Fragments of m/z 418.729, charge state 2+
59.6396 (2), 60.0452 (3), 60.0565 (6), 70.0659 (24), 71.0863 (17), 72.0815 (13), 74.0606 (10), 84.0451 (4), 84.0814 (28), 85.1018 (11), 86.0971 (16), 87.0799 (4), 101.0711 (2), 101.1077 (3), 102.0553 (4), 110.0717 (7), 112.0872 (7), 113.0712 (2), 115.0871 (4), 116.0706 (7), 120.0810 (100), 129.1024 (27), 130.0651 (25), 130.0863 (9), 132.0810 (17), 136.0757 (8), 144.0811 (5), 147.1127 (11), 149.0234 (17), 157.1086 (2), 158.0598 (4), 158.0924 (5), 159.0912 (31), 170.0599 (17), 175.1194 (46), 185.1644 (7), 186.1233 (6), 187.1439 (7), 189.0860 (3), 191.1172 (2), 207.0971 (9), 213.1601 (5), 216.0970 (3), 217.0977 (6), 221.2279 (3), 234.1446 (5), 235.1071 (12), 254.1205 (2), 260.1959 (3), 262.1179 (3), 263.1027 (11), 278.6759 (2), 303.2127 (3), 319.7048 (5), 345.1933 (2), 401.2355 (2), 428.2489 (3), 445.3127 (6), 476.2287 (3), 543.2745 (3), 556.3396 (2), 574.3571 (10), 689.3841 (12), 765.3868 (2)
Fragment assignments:
  120.08 Imm-F
  84.08 Imm-K-NH3
  129.10 y1-H2O
  86.10 Imm-L/I
  689.38 y6
  235.11 a2
  147.11 y1
  263.10 b2
  574.36 y5
  130.09 y1-NH3
  445.31 y4
  102.06 Imm-E
  84.05 Imm-E-H2O
  428.25 EGKL internal
  260.20 y2
  101.11 Imm-K
  556.34 y5-H2O
  345.19 y6++
  278.68 y5-H2O++
Proposed sequence: FDEGKLK, 98%
Chemical formula: C38H61N9O12
Monoisotopic mass: 835.4440 Da
Explained intensity: 42%
Bond coverage: 5 of 6

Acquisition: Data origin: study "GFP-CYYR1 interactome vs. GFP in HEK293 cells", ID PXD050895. The biological source of the sample is Homo sapiens. Proteolysis was carried out with trypsin. Fragment spectra were generated by HCD and measured on Q Exactive HF-X.